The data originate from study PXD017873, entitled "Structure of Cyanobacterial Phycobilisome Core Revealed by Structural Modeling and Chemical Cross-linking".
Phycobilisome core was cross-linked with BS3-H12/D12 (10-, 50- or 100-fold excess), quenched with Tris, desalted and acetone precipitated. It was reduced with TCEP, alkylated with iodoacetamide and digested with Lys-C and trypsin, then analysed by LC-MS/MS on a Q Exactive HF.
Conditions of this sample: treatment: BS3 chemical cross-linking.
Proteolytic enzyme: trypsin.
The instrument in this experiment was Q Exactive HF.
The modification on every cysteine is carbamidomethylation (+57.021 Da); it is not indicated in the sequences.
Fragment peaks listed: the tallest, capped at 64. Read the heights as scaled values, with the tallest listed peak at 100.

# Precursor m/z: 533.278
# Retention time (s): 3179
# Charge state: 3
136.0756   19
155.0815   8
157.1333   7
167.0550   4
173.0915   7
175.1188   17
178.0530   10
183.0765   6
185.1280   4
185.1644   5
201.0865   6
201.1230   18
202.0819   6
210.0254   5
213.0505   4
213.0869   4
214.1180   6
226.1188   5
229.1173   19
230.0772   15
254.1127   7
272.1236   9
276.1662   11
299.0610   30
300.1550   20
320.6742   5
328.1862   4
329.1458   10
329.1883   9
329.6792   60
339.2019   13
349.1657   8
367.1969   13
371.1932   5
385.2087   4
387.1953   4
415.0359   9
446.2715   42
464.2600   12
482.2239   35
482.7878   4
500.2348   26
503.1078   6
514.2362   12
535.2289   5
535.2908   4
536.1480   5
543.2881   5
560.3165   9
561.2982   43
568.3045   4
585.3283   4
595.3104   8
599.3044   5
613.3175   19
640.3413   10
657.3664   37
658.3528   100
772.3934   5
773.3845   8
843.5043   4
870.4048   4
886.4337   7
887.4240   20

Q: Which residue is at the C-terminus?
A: Arginine [R].

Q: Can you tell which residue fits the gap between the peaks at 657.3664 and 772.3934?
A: A gap of 115.0270 fits aspartate (D), residue mass 115.0269.

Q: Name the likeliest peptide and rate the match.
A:
1. EAALDIVNDPNGITR | 99%

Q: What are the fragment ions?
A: y1 175.1188, y2 276.1662, y4 446.2715, y5 560.3165, y6 657.3664, y6 2+ 329.1883, y7 772.3934, y8 886.4337, b2 201.0865, b3 272.1236, b4 385.2087, b5 500.2348, b6 613.3175, y5-NH3 543.2881, y6-NH3 640.3413, y6-NH3 2+ 320.6742, b2-H2O 183.0765, b3-H2O 254.1127, b4-H2O 367.1969, b5-H2O 482.2239, b6-H2O 595.3104, a2 173.0915, internal ALD 300.1550, internal DIV 328.1862, internal VND 329.1458, internal AALD 371.1932

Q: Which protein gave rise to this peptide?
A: C-phycocyanin beta subunit (cpcB, Q54714), residues 136 to 150.

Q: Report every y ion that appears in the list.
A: y1, y2, y4, y5, y6, y7 and y8.